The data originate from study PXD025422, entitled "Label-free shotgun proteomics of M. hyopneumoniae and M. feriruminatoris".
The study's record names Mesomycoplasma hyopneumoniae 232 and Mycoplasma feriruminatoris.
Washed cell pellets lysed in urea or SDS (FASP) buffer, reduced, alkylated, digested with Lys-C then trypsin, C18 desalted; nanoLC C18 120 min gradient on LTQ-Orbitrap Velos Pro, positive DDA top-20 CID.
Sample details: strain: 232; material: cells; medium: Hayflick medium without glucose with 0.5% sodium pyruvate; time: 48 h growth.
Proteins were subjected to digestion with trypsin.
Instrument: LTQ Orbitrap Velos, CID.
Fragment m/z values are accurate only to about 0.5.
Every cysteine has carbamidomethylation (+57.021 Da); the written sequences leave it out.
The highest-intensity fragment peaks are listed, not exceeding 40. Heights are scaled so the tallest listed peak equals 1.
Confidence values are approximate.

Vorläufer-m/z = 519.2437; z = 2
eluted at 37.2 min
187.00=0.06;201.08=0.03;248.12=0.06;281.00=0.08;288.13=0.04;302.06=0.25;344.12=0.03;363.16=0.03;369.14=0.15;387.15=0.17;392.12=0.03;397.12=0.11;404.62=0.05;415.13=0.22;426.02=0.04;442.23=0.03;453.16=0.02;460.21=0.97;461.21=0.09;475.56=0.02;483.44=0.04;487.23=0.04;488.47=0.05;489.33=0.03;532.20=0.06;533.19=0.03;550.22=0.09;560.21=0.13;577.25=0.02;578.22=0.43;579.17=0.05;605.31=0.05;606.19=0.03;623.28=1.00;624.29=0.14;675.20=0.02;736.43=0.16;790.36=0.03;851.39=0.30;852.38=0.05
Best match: ADDLYPDTK, firm
Error: +1.5 ppm
Intensity explained: 88%
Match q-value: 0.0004
Neutral mass: 1036.473 Da
Ions assigned: 623.28: y5, 460.21: y4, 578.22: b5, 851.39: y7, 302.06: b3, 415.13: b4, 387.15: a4, 736.43: y6, 369.14: y6++, 624.29: y5 M+1, 560.21: b5-H2O, 397.12: b4-H2O, 461.21: y4 M+1, 550.22: a5, 248.12: y2, 187.00: b2, 579.17: b5 M+1, 852.38: y7 M+1, 605.31: y5-H2O, 790.36: b7, 442.23: y4-H2O, 363.16: y3, 675.20: b6